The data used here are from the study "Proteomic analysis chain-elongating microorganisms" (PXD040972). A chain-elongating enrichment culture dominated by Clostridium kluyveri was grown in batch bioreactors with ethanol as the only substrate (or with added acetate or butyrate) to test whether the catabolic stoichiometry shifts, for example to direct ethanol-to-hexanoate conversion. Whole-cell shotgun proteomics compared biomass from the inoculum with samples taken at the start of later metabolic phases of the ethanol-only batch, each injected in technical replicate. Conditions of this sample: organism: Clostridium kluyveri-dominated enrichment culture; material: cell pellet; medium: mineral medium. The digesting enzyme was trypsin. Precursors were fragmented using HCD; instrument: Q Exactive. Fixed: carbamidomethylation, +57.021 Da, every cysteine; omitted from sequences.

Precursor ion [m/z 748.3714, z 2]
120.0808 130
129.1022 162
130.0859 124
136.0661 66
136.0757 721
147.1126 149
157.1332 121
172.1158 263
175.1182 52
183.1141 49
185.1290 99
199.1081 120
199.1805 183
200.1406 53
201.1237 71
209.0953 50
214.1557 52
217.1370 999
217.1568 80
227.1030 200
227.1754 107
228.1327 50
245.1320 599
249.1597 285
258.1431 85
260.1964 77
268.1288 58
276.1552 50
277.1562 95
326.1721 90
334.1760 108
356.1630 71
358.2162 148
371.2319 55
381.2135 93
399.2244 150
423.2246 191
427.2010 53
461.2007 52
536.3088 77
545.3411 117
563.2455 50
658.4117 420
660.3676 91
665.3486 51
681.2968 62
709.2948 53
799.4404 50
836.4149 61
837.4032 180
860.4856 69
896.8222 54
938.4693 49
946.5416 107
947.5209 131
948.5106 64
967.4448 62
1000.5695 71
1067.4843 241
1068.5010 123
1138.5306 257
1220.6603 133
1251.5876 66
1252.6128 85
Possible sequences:
1. MLIATEGDELFEK (confident, 99%)
Modified residues: none | Theoretical neutral mass: 1494.7276 Da | Cleavages seen: 9 of 12 | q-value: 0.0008
Identified fragments: 120.0808 is imm F, 129.1022 is y1-H2O, 130.0859 is y1-NH3, 147.1126 is y1, 217.1370 is a2, 245.1320 is b2, 258.1431 is y2-H2O, 276.1552 is y2, 358.2162 is b3, 423.2246 is y3, 536.3088 is y4, 665.3486 is y5, 837.4032 is y7, 1067.4843 is y9, 1138.5306 is y10